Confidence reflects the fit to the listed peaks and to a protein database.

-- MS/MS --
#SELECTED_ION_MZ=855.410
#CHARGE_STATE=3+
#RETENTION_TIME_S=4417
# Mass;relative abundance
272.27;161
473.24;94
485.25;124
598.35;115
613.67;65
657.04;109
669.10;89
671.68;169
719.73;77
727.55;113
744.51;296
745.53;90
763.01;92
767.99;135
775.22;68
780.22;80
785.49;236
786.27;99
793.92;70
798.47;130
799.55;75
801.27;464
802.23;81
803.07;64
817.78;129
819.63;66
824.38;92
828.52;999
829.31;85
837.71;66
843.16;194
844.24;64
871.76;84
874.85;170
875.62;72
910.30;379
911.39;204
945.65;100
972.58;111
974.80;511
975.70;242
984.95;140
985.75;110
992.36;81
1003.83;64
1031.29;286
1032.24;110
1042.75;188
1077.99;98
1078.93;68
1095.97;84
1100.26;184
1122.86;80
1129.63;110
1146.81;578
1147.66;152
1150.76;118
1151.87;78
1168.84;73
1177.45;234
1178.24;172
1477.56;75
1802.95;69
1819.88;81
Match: EPFELEAFYTN[+0.9840]LHEVPYPDPR
Confidence in the match: 0.90
Lower-ranked matches: none in contention
Modifications: deamidation on N11 | Formula: C120H166N26O37 | Protein: Heat shock 70 kDa protein 4L (Hspa4l, P48722) | Residues: 438-458 | Species: Mus musculus
Marked peaks: y2 (272.27), y6 (744.51), y8 (972.58), y13++ (801.27), y14++ (874.85), y15 (1819.88), y15++ (910.30), y16++ (974.80), y18++ (1095.97), y19+++ (780.22), b11++ (671.68), b19++ (1146.81), b4-H2O (485.25), b5-H2O (598.35), b7-H2O (798.47), b8-H2O (945.65), b6-H2O or y6-NH3 (727.55), b7-H2O isotope (799.55)

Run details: The sample derives from Mus musculus. Conditions of this sample: run type: fraction series; material: brain; extract: whole proteome, in-gel tryptic digest; fraction: 5. Digest: trypsin. Instrument: LTQ Orbitrap, CID. MS2 resolution: low (0.5 m/z tolerance).